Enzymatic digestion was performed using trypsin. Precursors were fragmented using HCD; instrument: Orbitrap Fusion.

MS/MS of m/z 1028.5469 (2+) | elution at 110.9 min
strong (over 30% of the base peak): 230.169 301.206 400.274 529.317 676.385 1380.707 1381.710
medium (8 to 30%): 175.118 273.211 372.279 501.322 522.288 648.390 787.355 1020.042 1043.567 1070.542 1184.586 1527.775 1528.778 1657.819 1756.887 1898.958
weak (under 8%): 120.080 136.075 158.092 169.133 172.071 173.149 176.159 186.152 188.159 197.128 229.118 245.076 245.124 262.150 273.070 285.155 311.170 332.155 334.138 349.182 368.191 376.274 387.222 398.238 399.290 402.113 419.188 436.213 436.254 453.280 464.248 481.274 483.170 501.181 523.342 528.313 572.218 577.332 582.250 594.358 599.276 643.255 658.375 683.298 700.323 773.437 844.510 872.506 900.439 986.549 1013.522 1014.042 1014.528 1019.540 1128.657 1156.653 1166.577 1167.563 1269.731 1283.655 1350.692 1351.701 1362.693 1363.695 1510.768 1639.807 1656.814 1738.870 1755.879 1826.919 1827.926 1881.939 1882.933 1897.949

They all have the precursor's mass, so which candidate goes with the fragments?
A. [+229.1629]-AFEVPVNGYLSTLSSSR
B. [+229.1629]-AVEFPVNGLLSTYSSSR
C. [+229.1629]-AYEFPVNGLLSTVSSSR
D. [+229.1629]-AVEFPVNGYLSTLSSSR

Answer: B

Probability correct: 99%
Peak labels: y1 (175.118); y2 (262.150); y3 (349.182); y4 (436.213); y5 (599.276); y6 (700.323); y7 (787.355); y8 (900.439); y9 (1013.522); y10 (1070.542); y11 (1184.586); y12 (1283.655); y13 (1380.707); y14 (1527.775); y15 (1656.814); y16 (1755.879); b1 (301.206); b2 (400.274); b3 (529.317); b4 (676.385); b5 (773.437); b6 (872.506); b7 (986.549); b8 (1043.567); b9 (1156.653); b10 (1269.731); y1-17 (158.092); y2-17 (245.124); y3-17 (332.155); y4-17 (419.188); y5-17 (582.250); y6-17 (683.298); y11-18 (1166.577); y11-17 (1167.563); y13-18 (1362.693); y16-17 (1738.870); b4-18 (658.375); a1 (273.211); a2 (372.279); a3 (501.322); a4 (648.390); a6 (844.510); a9 (1128.657); parent-18^2+ (1019.540); int. PV-28 (169.133); int. NG (172.071); int. PV (197.128); int. VE (229.118); int. NGL (285.155); int. PVN (311.170); int. PVNG (368.191); int. NGLL (398.238); int. PVNGL (481.274); int. PVNGLL (594.358); Imm-F (120.080); Imm-Y (136.075); tag ion (230.169); y9 isotope (1014.528); y13-18 isotope (1363.695); y13 isotope (1381.710); y14 isotope (1528.778); y16 isotope (1756.887)